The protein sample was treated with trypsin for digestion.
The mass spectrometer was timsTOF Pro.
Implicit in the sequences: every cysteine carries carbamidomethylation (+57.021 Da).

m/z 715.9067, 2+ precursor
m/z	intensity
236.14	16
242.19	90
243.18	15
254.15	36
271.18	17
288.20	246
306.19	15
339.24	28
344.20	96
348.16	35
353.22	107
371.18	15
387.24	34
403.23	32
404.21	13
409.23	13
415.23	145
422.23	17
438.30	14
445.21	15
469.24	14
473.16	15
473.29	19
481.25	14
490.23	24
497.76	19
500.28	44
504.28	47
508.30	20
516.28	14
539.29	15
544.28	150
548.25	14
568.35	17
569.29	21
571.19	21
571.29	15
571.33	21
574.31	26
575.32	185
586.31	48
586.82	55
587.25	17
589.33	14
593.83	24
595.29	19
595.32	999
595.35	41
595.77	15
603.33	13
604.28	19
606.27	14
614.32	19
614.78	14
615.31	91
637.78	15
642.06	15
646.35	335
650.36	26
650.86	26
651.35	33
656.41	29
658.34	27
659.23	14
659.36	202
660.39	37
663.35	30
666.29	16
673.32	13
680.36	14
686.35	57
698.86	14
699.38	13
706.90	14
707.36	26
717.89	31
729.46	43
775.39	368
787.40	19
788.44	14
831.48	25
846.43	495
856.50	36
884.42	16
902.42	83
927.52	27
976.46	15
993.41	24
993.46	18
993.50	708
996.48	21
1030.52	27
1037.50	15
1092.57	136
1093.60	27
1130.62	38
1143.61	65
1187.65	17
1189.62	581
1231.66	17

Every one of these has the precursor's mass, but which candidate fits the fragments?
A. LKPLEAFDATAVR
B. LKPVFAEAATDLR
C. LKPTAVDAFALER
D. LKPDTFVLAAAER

B fits best. Matched b and y ions stand at 6 for A, 19 for B, 6 for C and 6 for D.

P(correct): 99%
Assignments: 242.19 = b2, 271.18 = y2-NH3, 288.20 = y2, 339.24 = b3, 344.20 = PVF internal, 403.23 = y3, 415.23 = PVFA internal, 438.30 = b4, 504.28 = y4, 544.28 = PVFAE internal, 568.35 = b5-NH3, 575.32 = y5, 586.31 = y11-H2O++, 595.32 = y11++, 615.31 = PVFAEA internal, 646.35 = y6, 650.36 = y12-H2O++, 650.86 = y12-NH3++, 656.41 = b6, 659.36 = y12++, 706.90 = precursor-H2O++, 775.39 = y7, 846.43 = y8, 856.50 = b8, 927.52 = b9, 976.46 = y9-NH3, 993.50 = y9, 1092.57 = y10, 1143.61 = b11, 1189.62 = y11